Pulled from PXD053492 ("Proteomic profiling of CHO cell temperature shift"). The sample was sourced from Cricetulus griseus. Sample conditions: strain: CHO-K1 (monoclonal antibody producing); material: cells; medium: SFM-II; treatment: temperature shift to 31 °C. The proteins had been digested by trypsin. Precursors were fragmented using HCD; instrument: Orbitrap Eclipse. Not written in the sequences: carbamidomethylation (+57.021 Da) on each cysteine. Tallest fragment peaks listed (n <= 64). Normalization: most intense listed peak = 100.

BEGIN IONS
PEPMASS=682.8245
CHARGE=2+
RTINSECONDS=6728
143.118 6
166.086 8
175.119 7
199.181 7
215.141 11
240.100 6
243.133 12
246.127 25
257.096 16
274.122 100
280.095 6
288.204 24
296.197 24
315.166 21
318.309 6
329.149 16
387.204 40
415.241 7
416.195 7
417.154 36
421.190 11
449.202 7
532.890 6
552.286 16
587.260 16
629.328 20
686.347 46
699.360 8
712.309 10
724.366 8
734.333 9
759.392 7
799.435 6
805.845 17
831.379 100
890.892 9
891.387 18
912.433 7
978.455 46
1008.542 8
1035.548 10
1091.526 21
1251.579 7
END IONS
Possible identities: {"ICLFPFGLHCT": "99%"}
Calculated monoisotopic mass: 1363.6417 Da; Precursor error: -5.3 ppm; Cleavages seen: 8 of 10; Neutral mass: 1363.634 Da; Termini: one end was not made by the enzyme; Order taken from the database: G7-L8, C10-T11
Assignments: 246.127: a2; 274.122: b2; 280.095: y2; 387.204: b3; 416.195: y7(2+); 417.154: y3; 421.190: int(CLF); 587.260: y5; 734.333: y6; 831.379: y7; 978.455: y8; 1091.526: y9; 1251.579: y10